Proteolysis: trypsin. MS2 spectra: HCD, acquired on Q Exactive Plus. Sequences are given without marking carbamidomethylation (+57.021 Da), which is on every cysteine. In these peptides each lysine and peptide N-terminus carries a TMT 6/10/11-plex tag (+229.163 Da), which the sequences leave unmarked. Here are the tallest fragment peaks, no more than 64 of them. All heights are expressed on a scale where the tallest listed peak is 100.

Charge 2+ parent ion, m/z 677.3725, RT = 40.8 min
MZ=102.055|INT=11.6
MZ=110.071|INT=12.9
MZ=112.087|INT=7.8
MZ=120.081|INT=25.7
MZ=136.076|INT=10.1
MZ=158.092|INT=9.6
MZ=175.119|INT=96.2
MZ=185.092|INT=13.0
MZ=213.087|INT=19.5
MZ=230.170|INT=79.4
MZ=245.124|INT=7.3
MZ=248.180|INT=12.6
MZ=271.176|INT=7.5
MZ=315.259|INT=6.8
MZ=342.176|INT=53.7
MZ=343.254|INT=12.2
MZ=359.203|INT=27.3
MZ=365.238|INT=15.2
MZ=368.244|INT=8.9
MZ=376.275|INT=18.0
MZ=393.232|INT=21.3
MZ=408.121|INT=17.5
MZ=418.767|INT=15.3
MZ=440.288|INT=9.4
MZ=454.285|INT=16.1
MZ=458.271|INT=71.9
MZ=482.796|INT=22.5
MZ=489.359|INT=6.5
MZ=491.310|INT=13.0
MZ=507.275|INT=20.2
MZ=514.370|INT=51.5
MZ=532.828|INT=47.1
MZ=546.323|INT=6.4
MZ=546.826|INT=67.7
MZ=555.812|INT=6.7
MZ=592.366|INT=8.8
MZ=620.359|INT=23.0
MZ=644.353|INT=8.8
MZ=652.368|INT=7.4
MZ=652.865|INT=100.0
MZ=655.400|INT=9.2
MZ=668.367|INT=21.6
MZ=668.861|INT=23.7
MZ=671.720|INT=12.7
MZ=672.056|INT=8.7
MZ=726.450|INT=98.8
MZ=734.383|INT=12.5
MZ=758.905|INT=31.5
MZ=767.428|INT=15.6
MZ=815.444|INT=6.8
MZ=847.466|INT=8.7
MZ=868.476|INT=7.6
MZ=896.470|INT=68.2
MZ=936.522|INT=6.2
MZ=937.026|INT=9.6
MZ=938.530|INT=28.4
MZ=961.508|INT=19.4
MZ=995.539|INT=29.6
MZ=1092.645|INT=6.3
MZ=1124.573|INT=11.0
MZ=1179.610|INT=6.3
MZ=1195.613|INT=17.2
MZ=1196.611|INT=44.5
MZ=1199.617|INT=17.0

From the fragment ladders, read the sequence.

Precursor m/z = 677.3725, charge = 2+, neutral mass = 1352.730 Da.

y ions in order from the C-terminus, measured from water plus a proton (19.018):
y1 175.119: +156.101 = R
y3 359.203: +184.084 = a gap that fits P + S (order open)
y4 458.271: +99.068 = V
y6 734.383: +276.112 = a gap that fits E + F (order open)
y7 847.466: +113.083 = L/I
y8 961.508: +114.042 = N
Whole peptide (MH+) minus the last y ion: 392.23 = Y with the terminal +229.16

The b series is read from the N-terminus and starts from a proton (1.007):
b1 393.232: +392.225 = Y with the terminal +229.16
b2 507.275: +114.043 = N
b3 620.359: +113.084 = L/I
b4 767.428: +147.069 = F
b5 896.470: +129.042 = E
b6 995.539: +99.069 = V
From the last b ion up to MH+ less water: 340.19 = residues left unassigned

These steps get as far as YNLFEV[184.084]R, leaving the gaps open. L = Leu or Ile.

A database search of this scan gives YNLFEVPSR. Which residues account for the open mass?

The gap of 184.084 is PS, calculated 184.085.
The peptide's calculated mass is 1352.729 Da.

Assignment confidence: 99%
Interpreted peaks:
102.06 → E immonium
112.09 → R-NH3 immonium
120.08 → F immonium
136.08 → Y immonium
158.09 → y1-NH3
175.12 → y1
230.17 → whole tag
245.12 → y2-NH3
342.18 → y3-NH3
359.20 → y3
365.24 → a1
393.23 → b1
458.27 → y4
507.28 → b2
592.37 → a3
620.36 → b3
668.37 → p-H2O^2+
668.86 → p-NH3^2+
734.38 → y6
767.43 → b4
847.47 → y7
868.48 → a5
896.47 → b5
961.51 → y8
995.54 → b6